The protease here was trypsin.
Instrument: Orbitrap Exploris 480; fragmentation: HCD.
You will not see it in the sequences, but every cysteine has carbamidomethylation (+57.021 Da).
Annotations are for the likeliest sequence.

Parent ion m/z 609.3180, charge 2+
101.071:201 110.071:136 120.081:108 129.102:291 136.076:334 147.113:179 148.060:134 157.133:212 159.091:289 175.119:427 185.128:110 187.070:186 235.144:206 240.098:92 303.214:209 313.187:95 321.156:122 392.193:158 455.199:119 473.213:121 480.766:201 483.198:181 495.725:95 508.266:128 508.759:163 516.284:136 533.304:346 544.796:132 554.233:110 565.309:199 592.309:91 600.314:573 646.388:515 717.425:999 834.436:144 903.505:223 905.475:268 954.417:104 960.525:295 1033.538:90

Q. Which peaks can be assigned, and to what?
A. 175.119 = y1 | 303.214 = y2 | 533.304 = y4 | 646.388 = y5 | 717.425 = y6 | 903.505 = y7 | 960.525 = y8 | 480.766 = y8²⁺ | 516.284 = y9²⁺ | 544.796 = y10²⁺ | 187.070 = b2 | 240.098 = b3-H2O | 483.198 = b5-H2O | 554.233 = b6-H2O | 600.314 = precursor-H2O²⁺ | 159.091 = imm. W

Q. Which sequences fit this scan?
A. EGAGWALTEKR - 0.99
Further peaks fit a co-eluting peptide: ALQAAMDKIEK/2 at m/z 609.33, with 147.113 = y1 | 185.128 = b2 | 313.187 = b3 | 834.436 = y7 | 905.475 = y8 | 1033.538 = y9